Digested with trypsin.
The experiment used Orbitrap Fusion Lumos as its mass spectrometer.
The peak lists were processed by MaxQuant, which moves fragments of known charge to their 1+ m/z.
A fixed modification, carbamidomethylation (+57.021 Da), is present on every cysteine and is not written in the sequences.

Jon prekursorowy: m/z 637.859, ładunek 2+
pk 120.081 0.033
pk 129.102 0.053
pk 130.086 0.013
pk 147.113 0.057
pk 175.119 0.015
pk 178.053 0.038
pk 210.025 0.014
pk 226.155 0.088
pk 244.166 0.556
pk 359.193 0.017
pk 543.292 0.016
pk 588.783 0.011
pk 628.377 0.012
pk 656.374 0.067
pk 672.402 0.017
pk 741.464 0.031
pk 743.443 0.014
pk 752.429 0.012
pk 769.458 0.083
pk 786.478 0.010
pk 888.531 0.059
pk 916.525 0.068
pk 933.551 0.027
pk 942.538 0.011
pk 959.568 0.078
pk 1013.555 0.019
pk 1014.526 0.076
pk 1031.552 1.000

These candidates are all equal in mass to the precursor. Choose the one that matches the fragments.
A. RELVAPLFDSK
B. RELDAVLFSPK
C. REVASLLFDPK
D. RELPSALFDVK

Option C, REVASLLFDPK.

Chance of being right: 0.99
Peak assignments:
- immonium F, 120.081
- y1-H2O, 129.102
- y1-NH3, 130.086
- y1, 147.113
- y2-H2O, 226.155
- y2, 244.166
- y3, 359.193
- b5, 543.292
- a6, 628.377
- b6, 656.374
- a7, 741.464
- b7-NH3, 752.429
- b7, 769.458
- a8, 888.531
- b8, 916.525
- b9-NH3, 1014.526
- b9, 1031.552